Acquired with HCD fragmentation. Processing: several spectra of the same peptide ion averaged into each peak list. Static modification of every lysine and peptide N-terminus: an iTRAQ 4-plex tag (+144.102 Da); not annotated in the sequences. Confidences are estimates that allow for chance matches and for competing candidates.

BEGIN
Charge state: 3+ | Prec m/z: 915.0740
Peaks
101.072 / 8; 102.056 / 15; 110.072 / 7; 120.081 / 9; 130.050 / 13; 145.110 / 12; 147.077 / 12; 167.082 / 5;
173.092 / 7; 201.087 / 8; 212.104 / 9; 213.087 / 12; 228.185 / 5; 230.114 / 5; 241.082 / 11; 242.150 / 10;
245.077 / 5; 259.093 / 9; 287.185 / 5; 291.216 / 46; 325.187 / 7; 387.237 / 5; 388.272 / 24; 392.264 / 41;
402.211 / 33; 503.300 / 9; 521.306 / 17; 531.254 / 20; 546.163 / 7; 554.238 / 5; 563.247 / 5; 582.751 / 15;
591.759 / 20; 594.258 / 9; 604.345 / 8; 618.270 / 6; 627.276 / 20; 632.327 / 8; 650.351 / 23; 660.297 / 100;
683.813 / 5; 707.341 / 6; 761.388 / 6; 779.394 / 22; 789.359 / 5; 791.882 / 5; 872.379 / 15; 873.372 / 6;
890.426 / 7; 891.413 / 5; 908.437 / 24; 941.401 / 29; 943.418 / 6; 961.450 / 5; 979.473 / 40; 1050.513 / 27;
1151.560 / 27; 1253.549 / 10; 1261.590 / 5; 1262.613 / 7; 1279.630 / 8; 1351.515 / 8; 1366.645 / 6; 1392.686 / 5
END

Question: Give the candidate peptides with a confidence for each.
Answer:
#1 AADEEPDS[Phospho]PSGALQTAAEEEETK (prob. 90%)
#2 AADEEPDSPS[Phospho]GALQTAAEEEETK (prob. 5%)

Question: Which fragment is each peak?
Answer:
mz,ion
291.22,y1 +K
392.26,y2 +T
521.31,y3 +E
650.35,y4 +E
779.39,y5 +E
908.44,y6 +E
979.47,y7 +A
1050.51,y8 +A
1151.56,y9 +T
1279.63,y10 +Q
287.19,b2 +AA
402.21,b3 +D
531.25,b4 +E
660.30,b5 +E
872.38,b7 +PD
1351.52,b12
503.30,y3-18
761.39,y5-18
890.43,y6-18
891.41,y6-17
941.40,b8-98
1253.55,b12-98
173.09,int(TA)
201.09,int(AE)
212.10,int(QT-18)
213.09,int(PD)
230.11,int(QT)
241.08,int(EE-18)
242.15,int(LQ)
245.08,int(DE)
259.09,int(EE)
101.07,immonium Q
102.06,immonium E
145.11,whole tag
873.37,b7 13C

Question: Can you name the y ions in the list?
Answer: y1, y2, y3, y4, y5, y6, y7, y8, y9 and y10.

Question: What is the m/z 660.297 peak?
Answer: Assignment for m/z 660.297: b5, i.e. the first 5 residues (AADEE), charge 1+.

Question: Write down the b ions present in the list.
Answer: b2, b3, b4, b5, b7 and b12.